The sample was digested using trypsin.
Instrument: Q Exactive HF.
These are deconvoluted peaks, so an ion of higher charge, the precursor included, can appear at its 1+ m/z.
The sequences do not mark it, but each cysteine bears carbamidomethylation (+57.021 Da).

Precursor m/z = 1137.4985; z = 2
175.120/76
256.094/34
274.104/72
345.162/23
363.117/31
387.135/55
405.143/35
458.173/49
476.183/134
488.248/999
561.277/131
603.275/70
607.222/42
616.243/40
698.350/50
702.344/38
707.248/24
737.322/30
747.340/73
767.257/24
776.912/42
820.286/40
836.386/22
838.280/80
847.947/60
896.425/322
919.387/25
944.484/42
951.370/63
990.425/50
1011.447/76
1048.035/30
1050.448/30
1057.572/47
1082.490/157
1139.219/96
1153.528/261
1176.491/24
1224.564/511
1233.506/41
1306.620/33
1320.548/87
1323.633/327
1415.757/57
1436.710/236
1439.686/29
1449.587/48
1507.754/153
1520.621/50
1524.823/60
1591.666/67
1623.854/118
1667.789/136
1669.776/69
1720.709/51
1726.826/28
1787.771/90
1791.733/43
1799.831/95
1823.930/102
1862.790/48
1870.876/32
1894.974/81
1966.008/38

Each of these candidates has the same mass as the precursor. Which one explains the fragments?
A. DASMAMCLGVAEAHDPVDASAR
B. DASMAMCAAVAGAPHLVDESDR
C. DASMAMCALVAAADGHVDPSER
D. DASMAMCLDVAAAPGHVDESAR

C, sequence DASMAMCALVAAADGHVDPSER. b and y ions that find a matching peak: 9 for A, 11 for B, 20 for C and 9 for D.

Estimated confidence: 0.99
Peak labels: 175.12 -> y1, 256.09 -> b3-18, 274.10 -> b3, 345.16 -> int(CAL), 363.12 -> int(AMC), 387.14 -> b4-18, 405.14 -> b4, 458.17 -> b5-18, 476.18 -> b5, 488.25 -> y4, 603.28 -> y5, 607.22 -> b6, 702.34 -> y6, 767.26 -> b7, 820.29 -> b8-18, 896.43 -> y8, 951.37 -> b9, 1011.45 -> y9, 1050.45 -> b10, 1082.49 -> y10, 1153.53 -> y11, 1224.56 -> y12, 1323.63 -> y13, 1436.71 -> y14, 1507.75 -> y15, 1667.79 -> y16